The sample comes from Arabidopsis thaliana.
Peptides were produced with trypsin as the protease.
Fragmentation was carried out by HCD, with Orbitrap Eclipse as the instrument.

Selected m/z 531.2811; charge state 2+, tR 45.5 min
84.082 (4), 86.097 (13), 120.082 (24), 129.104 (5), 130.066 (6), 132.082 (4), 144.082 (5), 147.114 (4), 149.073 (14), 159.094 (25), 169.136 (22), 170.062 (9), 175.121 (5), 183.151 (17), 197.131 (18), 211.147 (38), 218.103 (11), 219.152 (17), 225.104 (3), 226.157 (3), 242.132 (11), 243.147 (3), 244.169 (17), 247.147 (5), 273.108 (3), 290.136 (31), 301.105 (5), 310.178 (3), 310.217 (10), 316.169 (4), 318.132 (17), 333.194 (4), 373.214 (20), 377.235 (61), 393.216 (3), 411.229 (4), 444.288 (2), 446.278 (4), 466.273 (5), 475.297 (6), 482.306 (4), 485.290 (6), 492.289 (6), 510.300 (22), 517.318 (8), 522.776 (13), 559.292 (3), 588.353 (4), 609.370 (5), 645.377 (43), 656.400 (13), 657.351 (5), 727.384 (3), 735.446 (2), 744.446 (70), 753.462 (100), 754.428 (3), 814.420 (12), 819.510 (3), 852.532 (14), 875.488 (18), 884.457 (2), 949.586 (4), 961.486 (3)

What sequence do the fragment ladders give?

The 2+ precursor ion, m/z 531.2811, has neutral mass 1060.548 Da.

y ladder (C-terminus first), start = water + proton (19.018):
y1 175.121: +156.103 = R
y3 333.194: +158.073 = a gap that could be A + S, or G + T
y4 446.278: +113.084 = L/I
y5 517.318: +71.040 = A
y6 588.353: +71.035 = A
y7 645.377: +57.024 = G
y8 744.446: +99.069 = V
y9 875.488: +131.042 = M
MH+ exceeds the last y ion by 186.07, corresponding to W

These steps get as far as WMVGAAL[158.073]R, leaving the gaps open. Leu and Ile weigh the same, so both are written L.

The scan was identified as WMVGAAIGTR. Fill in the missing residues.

- GT: calculated 158.069, observed 158.073
The peptide's calculated mass is 1060.549 Da.

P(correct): 99%
Assigned peaks: 175.121 y1; 333.194 y3; 446.278 y4; 517.318 y5; 588.353 y6; 645.377 y7; 744.446 y8; 875.488 y9; 318.132 b2; 316.169 y3-NH3; 290.136 a2; 522.776 precursor-NH3 2+; 86.097 Imm-L/I; 159.094 Imm-W